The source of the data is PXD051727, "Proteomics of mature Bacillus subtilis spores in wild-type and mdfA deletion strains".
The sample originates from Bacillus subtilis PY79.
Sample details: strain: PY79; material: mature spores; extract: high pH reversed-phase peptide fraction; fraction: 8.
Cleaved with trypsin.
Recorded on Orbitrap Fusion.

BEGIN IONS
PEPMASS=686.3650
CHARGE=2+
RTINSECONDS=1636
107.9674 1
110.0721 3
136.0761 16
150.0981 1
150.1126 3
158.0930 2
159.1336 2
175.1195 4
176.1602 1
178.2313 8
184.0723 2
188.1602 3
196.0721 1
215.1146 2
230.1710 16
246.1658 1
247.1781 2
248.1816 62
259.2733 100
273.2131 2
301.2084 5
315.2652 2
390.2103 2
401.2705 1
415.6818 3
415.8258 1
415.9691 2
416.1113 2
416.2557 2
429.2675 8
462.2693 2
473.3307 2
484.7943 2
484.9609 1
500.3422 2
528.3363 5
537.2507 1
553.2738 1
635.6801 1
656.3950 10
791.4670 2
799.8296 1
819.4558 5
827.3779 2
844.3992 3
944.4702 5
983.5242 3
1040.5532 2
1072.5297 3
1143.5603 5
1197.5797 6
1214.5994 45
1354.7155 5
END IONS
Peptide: (tmt)-AQVQYYGTGR
Est. probability: 0.99
Mods: a TMT 6/10/11-plex tag on the N-terminus
Chemical formula: C58[13C]4H95N16[15N]O18
Monoisotopic mass: 1370.7146 Da
Precursor mass error: +0.7 ppm
Backbone bonds with an ion: 7 of 9
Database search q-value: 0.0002
Protein: Small ribosomal subunit protein uS9 (rpsI, P21470)
Protein positions: 2-11
Protein's organism: Bacillus subtilis
Measured neutral mass: 1370.715 Da
Residues whose order the peaks leave open: G7-G9
Fragment assignments:
  136.0761 Y immonium
  158.0930 y1-NH3
  175.1195 y1
  215.1146 y2-NH3
  230.1710 tag ion
  273.2131 a1
  301.2084 b1
  390.2103 y4
  401.2705 a2
  429.2675 b2
  500.3422 a3
  528.3363 b3
  553.2738 y5
  656.3950 b4
  791.4670 a5
  819.4558 b5
  827.3779 y7-NH3
  844.3992 y7